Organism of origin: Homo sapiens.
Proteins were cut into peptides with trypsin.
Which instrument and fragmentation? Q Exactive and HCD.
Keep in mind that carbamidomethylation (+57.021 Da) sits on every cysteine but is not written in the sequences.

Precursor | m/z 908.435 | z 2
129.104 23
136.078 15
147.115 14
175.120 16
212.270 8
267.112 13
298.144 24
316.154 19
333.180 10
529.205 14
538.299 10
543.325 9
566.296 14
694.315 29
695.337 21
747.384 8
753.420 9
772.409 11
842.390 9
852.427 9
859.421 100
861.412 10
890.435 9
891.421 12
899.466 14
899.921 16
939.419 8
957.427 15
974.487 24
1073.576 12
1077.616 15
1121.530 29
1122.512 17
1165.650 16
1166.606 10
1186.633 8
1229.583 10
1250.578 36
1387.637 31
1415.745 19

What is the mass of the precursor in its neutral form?
The value is 1814.855 Da, the product of (m/z − 1.00728) and 2.

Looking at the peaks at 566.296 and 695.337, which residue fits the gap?
Gap: 129.041 | Match: glutamate (E) | Residue mass: 129.043

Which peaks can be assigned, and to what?
y1 +R 175.120 | y6 859.421 | y8 +FD 1121.530 | y9 +E 1250.578 | y10 +H 1387.637 | y10^2 694.315 | b3 +ESV 316.154 | b5 +IH 566.296 | b6 +E 695.337 | b7 +F 842.390 | b8 +D 957.427 | b3-H2O 298.144 | b8-H2O 939.419 | a5 538.299 | parent-NH3^2 899.921 | int HE 267.112 | int HEFD 529.205 | imm. Y 136.078

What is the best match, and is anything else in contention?
ESVIHEFDPYFNYR - secure

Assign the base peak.
That's y6 at m/z 859.421, in other words the last 6 residues (PYFNYR), charge 1+.

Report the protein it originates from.
Dolichyl-diphosphooligosaccharide--protein glycosyltransferase subunit STT3A (STT3A, P46977), residues 42 to 55.